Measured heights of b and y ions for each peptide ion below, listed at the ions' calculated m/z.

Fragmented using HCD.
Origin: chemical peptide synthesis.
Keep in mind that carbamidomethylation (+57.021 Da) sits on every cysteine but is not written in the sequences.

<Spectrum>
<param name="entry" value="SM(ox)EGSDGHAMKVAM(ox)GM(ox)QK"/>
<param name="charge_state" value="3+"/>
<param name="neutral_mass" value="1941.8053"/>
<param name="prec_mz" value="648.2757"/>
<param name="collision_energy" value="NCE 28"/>
<mz>147.113 235.075 364.117 409.143 462.736 508.171 563.774 623.198 623.763 626.264 660.815 697.301 718.328 761.844 790.355 796.369 854.876</mz>
<intensity>2 39 11 1 1 2 4 1 2 4 15 8 5 9 60 6 100</intensity>
<assignment>"y1" "b2" "b3" "b8²⁺" "y8²⁺" "b5" "y10²⁺" "b6" "b12²⁺" "y5" "y12²⁺" "y6" "y13²⁺" "y14²⁺" "y15²⁺" "y7" "y16²⁺"</assignment>
</Spectrum>

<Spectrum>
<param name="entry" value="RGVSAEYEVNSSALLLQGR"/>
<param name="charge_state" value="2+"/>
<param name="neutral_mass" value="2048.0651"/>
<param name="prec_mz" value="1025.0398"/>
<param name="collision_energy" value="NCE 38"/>
<mz>175.119 232.140 360.199 473.283 496.246 553.267 586.367 596.783 600.310 892.416 991.484 1105.527 1157.664 1350.628 1449.770 1463.713 1576.797 1578.812</mz>
<intensity>100 17 17 19 20 17 16 37 55 71 47 18 51 46 18 21 16 17</intensity>
<assignment>"y1" "y2" "y3" "y4" "b9²⁺" "b10²⁺" "y5" "b11²⁺" "b6" "b8" "b9" "b10" "y11" "b13" "y13" "b14" "b15" "y14"</assignment>
</Spectrum>

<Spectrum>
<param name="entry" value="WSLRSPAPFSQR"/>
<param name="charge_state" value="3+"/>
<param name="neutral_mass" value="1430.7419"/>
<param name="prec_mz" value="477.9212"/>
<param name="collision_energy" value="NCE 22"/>
<mz>175.119 274.119 303.178 315.672 317.669 364.198 390.210 399.716 401.714 448.243 521.777 523.281 537.278 543.304 579.823 623.339 630.336 634.331 705.368 798.426 802.421</mz>
<intensity>1 4 1 1 100 4 12 26 1 5 1 4 15 1 24 53 2 69 3 40 1</intensity>
<assignment>"y1" "b2" "y2" "b5²⁺" "y5²⁺" "b6²⁺" "y3" "b7²⁺" "y7²⁺" "b8²⁺" "b9²⁺" "y9²⁺" "y4" "b4" "y10²⁺" "y11²⁺" "b5" "y5" "y6" "b7" "y7"</assignment>
</Spectrum>

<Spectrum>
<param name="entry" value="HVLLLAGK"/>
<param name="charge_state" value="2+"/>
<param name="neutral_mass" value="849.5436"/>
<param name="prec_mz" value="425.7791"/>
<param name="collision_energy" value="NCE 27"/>
<mz>147.113 204.134 232.155 237.135 275.171 288.697 324.216 350.219 352.726 357.250 388.255 463.303 501.340 576.387 614.424 647.424 704.445 713.492</mz>
<intensity>25 56 1 100 43 1 2 19 1 1 20 27 12 18 76 10 5 30</intensity>
<assignment>"y1" "y2" "b4²⁺" "b2" "y3" "b5²⁺" "b6²⁺" "b3" "b7²⁺" "y7²⁺" "y4" "b4" "y5" "b5" "y6" "b6" "b7" "y7"</assignment>
</Spectrum>

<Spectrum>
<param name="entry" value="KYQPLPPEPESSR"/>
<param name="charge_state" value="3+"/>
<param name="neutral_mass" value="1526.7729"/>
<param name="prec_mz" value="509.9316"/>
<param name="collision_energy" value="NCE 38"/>
<mz>175.119 259.142 262.151 288.143 292.166 315.684 349.183 364.211 401.190 420.224 449.717 478.226 517.277 575.278 630.361 704.321 727.414 801.374 898.427 953.509</mz>
<intensity>11 3 2 21 4 7 23 3 5 33 18 20 23 100 52 8 3 37 16 2</intensity>
<assignment>"y1" "b4²⁺" "y2" "y5²⁺" "b2" "b5²⁺" "y3" "b6²⁺" "y7²⁺" "b3" "y8²⁺" "y4" "b4" "y5" "b5" "y6" "b6" "y7" "y8" "b8"</assignment>
</Spectrum>